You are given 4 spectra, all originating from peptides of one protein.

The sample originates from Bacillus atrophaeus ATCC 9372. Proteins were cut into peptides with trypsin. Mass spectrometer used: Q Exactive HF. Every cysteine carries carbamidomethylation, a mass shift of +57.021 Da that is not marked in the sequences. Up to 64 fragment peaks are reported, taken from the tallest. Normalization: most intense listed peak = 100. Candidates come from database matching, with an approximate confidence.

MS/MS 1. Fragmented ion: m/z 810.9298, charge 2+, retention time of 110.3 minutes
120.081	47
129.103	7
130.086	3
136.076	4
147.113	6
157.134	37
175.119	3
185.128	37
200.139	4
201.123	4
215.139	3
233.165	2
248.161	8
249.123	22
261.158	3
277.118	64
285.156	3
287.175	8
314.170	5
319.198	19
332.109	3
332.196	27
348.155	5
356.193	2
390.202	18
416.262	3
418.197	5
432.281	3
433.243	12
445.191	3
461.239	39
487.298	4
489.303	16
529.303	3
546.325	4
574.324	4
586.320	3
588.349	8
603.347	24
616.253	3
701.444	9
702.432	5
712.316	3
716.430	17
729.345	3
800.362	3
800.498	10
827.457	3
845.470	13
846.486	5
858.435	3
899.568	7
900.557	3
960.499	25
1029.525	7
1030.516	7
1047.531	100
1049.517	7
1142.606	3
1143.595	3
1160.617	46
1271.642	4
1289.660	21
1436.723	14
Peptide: AIFEISDEINGLATK
Confidence: almost certain, 99%
Assigned peaks:
120.081,F immonium
129.103,y1-H2O
130.086,y1-NH3
147.113,y1
157.134,a2
185.128,b2
201.123,int IS
233.165,int IF-CO
248.161,y2
249.123,int FE-CO
261.158,int IF
277.118,int FE
285.156,int ING
319.198,y3
332.109,int SDE
332.196,b3
356.193,int NGLA
390.202,int IFE
432.281,y4
433.243,a4
445.191,int EISD
461.239,b4
489.303,y5
546.325,a5
574.324,b5
586.320,y6-NH3
603.347,y6
716.430,y7
827.457,y8-H2O
845.470,y8
960.499,y9
1029.525,y10-H2O
1047.531,y10
1142.606,y11-H2O
1143.595,y11-NH3
1160.617,y11
1271.642,y12-H2O
1289.660,y12
1436.723,y13

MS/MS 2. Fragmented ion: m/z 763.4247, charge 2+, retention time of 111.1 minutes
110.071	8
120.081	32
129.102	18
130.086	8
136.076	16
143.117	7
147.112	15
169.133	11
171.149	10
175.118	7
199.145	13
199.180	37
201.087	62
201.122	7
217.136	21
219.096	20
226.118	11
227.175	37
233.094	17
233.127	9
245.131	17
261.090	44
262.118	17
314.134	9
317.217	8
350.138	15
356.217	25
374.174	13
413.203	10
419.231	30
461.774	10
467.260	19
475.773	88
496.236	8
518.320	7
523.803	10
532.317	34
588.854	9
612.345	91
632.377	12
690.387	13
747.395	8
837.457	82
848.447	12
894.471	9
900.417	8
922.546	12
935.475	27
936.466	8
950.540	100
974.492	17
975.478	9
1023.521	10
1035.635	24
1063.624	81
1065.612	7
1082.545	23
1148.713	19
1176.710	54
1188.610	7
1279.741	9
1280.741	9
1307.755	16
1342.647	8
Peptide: RLLNDPQLILMEA
Confidence: almost certain, 99%
Assigned peaks:
199.180,int LL-CO
201.087,y2-H2O
217.136,int LM-CO
219.096,y2
226.118,int PQ
227.175,int LL
233.094,int ME-CO
245.131,int LM
261.090,int ME
350.138,y3
374.174,int LME
419.231,b7^2
467.260,b8-NH3^2
475.773,b8^2
523.803,b9-NH3^2
532.317,b9^2
588.854,b10^2
612.345,b5
837.457,b7
922.546,a8
950.540,b8
1035.635,a9
1063.624,b9
1148.713,a10
1176.710,b10
1307.755,b11

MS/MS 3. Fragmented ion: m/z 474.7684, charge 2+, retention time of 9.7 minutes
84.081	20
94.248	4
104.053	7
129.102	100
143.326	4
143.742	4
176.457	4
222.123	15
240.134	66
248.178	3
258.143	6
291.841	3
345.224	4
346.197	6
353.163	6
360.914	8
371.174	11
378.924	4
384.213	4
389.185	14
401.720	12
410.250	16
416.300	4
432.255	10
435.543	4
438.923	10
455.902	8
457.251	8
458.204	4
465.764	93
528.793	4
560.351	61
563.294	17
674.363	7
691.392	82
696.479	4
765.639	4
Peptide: EKMSGIRK
Confidence: almost certain, 99%
Assigned peaks:
84.081,K-NH3 immonium
104.053,M immonium
129.102,y1-H2O
240.134,b2-H2O
258.143,b2
346.197,y6^2
371.174,b3-H2O
389.185,b3
401.720,b7^2
410.250,y7^2
416.300,y3
458.204,b4-H2O
465.764,precursor-H2O^2
560.351,y5
674.363,y6-NH3
691.392,y6

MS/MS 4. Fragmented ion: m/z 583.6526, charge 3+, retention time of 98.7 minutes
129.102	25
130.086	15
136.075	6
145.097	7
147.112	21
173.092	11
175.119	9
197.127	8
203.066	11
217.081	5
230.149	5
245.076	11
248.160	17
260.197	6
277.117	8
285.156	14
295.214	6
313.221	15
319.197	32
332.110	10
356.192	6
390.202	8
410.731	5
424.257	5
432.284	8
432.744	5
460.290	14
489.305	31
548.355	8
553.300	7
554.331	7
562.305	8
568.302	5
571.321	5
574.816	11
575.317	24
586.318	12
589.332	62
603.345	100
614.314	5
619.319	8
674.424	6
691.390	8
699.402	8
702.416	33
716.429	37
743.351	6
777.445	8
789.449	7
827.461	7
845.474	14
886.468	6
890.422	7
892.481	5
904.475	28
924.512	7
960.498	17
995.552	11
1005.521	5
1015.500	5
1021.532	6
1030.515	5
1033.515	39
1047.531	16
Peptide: KAIFEISDEINGLATK
Confidence: almost certain, 99%
Assigned peaks:
129.102,y1-H2O
130.086,y1-NH3
145.097,int AT-CO
147.112,y1
173.092,int AT
203.066,int SD
217.081,int DE-CO
230.149,y2-H2O
245.076,int DE
248.160,y2
277.117,int FE
285.156,int ING
295.214,b3-H2O
313.221,b3
319.197,y3
332.110,int SDE
356.192,int NGLA
390.202,int IFE
432.284,y4
460.290,b4
489.305,y5
571.321,b5-H2O
586.318,y6-NH3
589.332,b5
603.345,y6
674.424,a6
699.402,y7-NH3
702.416,b6
716.429,y7
789.449,b7
827.461,y8-H2O
845.474,y8
886.468,b8-H2O
904.475,b8
960.498,y9
1005.521,a9
1015.500,b9-H2O
1033.515,b9
1047.531,y10

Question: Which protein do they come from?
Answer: Dihydrolipoamide acetyltransferase component of pyruvate dehydrogenase complex (BATR1942_05070, A0ABM5LW19).

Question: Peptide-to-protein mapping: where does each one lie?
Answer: EKMSGIRK (217-224), KAIFEISDEINGLATK (329-344), AIFEISDEINGLATK (330-344), RLLNDPQLILMEA (432-444).

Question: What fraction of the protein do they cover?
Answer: Together they cover 37 out of 444 residues (8%).